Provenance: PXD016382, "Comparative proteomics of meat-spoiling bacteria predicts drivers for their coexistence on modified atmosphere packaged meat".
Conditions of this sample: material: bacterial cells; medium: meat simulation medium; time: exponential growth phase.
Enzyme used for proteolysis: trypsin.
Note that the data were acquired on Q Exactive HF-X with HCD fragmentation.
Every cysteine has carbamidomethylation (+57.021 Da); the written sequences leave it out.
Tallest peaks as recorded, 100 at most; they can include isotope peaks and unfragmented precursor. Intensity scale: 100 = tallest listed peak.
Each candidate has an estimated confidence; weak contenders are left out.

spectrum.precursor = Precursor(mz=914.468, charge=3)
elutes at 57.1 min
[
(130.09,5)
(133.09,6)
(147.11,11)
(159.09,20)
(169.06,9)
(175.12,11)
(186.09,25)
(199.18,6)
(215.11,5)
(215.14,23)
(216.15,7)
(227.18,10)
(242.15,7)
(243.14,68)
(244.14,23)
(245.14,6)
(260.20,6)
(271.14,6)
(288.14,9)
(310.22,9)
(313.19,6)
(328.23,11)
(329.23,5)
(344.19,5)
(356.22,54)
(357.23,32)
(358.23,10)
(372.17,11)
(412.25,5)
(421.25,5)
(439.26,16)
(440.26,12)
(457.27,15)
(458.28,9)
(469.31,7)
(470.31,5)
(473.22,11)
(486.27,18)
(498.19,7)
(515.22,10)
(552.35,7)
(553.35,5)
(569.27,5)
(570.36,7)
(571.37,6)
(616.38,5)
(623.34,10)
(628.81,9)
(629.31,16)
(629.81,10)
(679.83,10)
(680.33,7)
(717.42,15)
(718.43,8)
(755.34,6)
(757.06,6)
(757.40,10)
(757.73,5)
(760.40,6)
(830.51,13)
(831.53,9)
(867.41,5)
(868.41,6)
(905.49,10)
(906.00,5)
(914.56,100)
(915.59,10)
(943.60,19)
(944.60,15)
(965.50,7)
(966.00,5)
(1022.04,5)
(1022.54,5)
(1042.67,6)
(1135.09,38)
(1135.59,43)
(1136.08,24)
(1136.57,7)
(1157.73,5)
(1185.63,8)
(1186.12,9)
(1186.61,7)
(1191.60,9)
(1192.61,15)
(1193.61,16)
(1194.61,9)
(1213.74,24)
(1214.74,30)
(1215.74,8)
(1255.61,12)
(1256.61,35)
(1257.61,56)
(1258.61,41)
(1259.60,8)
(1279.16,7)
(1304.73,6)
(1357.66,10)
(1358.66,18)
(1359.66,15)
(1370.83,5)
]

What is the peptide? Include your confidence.
GQWTPELMEELNQQLLAHHPVDR (99%)

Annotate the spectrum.
m/z 159.09: imm. W
m/z 169.06: b2-NH3
m/z 175.12: y1
m/z 186.09: b2
m/z 372.17: b3
m/z 473.22: b4
m/z 486.27: y4
m/z 623.34: y5
m/z 760.40: y6
m/z 965.50: y16++
m/z 966.00: y16++ iso1
m/z 1022.04: y17++
m/z 1022.54: y17++ iso1
m/z 1135.09: y19++
m/z 1135.59: y19++ iso1
m/z 1136.08: y19++ iso2

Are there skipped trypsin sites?
None present.

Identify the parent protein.
Peptidase U32 (CKN69_04770, A0A7Z8G4Z5, Carnobacterium divergens), residues 269 to 291.

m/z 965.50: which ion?
The peak at m/z 965.50 is assigned to y16++, which represents the last 16 residues (MEELNQQLLAHHPVDR), charge 2+.

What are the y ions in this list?
y1, y4, y5, y6, y16, y17 and y19.